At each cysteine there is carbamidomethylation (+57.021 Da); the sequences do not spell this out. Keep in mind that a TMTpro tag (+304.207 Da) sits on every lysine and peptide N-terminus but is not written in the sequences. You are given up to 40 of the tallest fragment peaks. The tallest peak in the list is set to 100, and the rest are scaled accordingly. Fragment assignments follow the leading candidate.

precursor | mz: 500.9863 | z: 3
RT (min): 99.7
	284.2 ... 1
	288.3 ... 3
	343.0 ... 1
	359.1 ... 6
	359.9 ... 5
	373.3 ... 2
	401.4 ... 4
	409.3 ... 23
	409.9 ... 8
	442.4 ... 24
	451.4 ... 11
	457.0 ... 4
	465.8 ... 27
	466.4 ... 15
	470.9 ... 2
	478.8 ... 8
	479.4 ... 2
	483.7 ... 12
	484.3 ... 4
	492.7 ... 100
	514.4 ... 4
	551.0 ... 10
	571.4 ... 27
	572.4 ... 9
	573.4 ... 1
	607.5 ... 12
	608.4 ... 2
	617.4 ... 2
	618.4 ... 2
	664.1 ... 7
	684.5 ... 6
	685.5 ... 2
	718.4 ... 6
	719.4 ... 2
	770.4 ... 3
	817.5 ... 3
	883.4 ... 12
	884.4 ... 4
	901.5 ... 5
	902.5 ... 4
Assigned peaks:
288.3: y2 +LR
401.4: y3 +I
514.4: y4 +L
571.4: y5 +G
684.5: y6 +L
492.7: y9(2+) +AEV
718.4: b5
817.5: b6 +V
409.3: b6(2+)
465.8: b7(2+) +L
551.0: b9(2+) +GL
607.5: b10(2+) +I
664.1: b11(2+) +L
572.4: y5+i
685.5: y6+i
719.4: b5+i
Candidate: AAAAEVLGLILR
ID confidence: 0.99
Formula: C62[13C]7H122N16[15N]2O18 | Error: +0.7 ppm | Matched intensity: 64% | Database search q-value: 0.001 | Protein: DNA-dependent protein kinase catalytic subunit (PRKDC, P78527) | Position in protein: 2317-2328 | Taxon: Homo sapiens | Cleavage: one end was not made by the enzyme

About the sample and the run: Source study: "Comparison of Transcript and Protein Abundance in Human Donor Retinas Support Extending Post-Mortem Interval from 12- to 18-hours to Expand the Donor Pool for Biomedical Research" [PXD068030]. The sample comes from Homo sapiens. Sample details: material: retina (macular punch inferior to fovea); mixed in multiplex: post-mortem interval 12 h and 18 h, 7 donors; fraction: high pH fraction 34% acetonitrile. Proteins were cut into peptides with trypsin. Peptides were fragmented with CID and the spectra were recorded on Orbitrap Eclipse. Fragment tolerance: 0.5 m/z.